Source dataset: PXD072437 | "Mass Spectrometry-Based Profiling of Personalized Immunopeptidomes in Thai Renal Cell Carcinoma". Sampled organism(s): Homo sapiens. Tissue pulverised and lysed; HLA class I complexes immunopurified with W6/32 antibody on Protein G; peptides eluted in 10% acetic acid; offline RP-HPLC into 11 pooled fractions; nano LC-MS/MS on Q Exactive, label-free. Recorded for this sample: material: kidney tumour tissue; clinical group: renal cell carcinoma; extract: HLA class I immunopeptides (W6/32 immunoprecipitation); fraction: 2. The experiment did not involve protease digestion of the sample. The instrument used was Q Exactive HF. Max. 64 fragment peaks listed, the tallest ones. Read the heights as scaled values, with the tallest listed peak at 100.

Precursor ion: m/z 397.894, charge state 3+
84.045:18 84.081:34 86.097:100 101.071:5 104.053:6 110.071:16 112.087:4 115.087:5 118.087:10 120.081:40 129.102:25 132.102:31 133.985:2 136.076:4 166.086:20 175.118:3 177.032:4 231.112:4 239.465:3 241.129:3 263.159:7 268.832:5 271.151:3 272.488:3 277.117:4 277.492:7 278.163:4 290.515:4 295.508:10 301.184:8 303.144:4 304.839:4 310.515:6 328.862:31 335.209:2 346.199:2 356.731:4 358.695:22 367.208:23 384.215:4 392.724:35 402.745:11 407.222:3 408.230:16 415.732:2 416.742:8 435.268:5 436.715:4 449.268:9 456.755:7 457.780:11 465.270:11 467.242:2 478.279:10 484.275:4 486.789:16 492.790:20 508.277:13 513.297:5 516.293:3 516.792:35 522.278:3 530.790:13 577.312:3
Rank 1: KRYERVPMI
How sure: confident
Formula: C53H90N16O13S
Bond coverage: 5 of 8
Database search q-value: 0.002
Source protein: Ras-related protein Rap-2b (RAP2B, P61225)
Position in protein: 104-112
Stretches of unproven order: K1-E4
What each peak is: {"imm(E-H2O)": 84.045, "imm(K-NH3)": 84.081, "imm(L/I)": 86.097, "imm(M)": 104.053, "imm(R-NH3)": 112.087, "y1": 132.102, "imm(Y)": 136.076, "b5-NH3++": 358.695, "b5++": 367.208, "b6-NH3++": 408.230, "b6++": 416.742, "b7-NH3++": 456.755, "b7++": 465.270, "b8-NH3++": 522.278, "b8++": 530.790, "b4": 577.312}